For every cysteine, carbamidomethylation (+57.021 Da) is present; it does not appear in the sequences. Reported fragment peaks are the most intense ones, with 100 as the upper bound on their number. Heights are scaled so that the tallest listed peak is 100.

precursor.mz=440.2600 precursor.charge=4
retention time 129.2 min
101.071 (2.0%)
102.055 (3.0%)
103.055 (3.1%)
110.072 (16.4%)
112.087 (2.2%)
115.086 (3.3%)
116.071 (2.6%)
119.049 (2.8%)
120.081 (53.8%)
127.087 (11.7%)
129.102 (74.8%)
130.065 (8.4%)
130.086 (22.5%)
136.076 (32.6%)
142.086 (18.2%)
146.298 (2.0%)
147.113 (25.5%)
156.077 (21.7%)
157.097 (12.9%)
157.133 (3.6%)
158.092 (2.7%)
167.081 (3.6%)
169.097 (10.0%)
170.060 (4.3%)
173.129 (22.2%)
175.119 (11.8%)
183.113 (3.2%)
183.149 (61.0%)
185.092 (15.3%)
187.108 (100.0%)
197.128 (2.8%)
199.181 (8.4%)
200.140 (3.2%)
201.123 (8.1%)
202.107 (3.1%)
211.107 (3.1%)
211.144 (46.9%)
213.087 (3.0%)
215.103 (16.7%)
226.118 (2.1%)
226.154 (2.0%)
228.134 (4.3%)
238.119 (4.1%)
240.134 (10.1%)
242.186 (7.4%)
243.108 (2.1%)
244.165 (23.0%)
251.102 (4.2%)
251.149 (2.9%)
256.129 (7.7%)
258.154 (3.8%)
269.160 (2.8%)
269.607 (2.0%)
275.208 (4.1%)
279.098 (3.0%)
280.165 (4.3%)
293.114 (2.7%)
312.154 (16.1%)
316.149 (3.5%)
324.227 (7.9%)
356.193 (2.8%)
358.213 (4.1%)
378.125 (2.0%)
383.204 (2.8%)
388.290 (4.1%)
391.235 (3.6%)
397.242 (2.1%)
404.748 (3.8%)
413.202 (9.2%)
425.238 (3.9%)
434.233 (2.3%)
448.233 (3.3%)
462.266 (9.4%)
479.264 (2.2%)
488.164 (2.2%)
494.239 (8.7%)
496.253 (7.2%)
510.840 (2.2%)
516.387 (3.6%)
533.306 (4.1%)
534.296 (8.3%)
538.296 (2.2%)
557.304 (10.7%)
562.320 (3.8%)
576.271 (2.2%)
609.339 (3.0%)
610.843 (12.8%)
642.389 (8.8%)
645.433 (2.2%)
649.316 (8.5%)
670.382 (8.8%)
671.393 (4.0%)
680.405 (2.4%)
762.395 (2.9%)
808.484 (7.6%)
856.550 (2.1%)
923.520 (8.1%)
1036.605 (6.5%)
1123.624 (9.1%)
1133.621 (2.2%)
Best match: DVPLLPSLDYEKLKK
Confidence: 0.90
Other candidates: none close
PTMs: none | Formula: C82H136N18O24 | Calculated monoisotopic mass: 1756.9975 Da | Precursor mass error: +7.6 ppm | Matched intensity: 40% | Backbone bonds with an ion: 13 of 14 | Source protein: LisH domain-containing protein ARMC9 (ARMC9, Q7Z3E5) | Location: 309-323 | Organism: Homo sapiens | Measured neutral mass: 1757.011 Da | Order not fixed by the main ion series: D1-V2
Ions assigned: 102.055 = immonium E; 129.102 = y1-18; 130.086 = y1-17; 136.076 = immonium Y; 147.113 = y1; 187.108 = a2; 215.103 = b2; 275.208 = y2; 312.154 = b3; 316.149 = internal SLD; 324.227 = internal PLL; 388.290 = y3; 397.242 = a4; 404.748 = y6^2+; 413.202 = internal PSLD; 425.238 = b4; 462.266 = y7^2+; 516.387 = y4; 562.320 = y9^2+; 610.843 = y10^2+; 645.433 = y5; 808.484 = y6; 923.520 = y7; 1036.605 = y8; 1123.624 = y9

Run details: The sample was prepared from Homo sapiens. Sample conditions: material: primary fibroblasts; treatment: untreated control; extract: cytoplasmic fraction; method: LC-MS/MS data-dependent, Q Exactive, label-free. Proteins were subjected to digestion with trypsin. Acquired with HCD fragmentation.